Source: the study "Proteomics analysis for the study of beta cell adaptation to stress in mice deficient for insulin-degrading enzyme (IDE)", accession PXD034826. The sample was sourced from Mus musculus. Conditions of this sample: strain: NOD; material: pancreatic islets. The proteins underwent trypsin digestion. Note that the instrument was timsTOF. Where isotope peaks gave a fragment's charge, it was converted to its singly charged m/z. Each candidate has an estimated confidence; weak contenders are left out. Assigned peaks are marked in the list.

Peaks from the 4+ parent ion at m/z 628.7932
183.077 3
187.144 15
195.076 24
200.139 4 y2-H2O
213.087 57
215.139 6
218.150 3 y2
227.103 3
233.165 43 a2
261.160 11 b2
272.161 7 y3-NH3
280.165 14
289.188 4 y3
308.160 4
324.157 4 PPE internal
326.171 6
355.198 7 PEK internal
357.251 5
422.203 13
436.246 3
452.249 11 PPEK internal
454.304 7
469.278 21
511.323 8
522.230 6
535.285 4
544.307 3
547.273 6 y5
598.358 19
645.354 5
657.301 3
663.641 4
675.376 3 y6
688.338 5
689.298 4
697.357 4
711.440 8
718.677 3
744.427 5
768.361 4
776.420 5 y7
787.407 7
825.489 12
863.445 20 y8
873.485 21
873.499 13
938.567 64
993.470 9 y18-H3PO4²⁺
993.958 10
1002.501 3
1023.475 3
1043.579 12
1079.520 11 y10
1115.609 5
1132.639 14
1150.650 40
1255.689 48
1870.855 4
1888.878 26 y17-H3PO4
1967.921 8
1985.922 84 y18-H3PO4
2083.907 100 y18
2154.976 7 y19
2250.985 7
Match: LFPAPPEKS[+79.9663]QEETDSTKEEAAK
Posterior probability: 0.85
Also possible: something else (0.15)
Molecular formula: C105H167N26O43P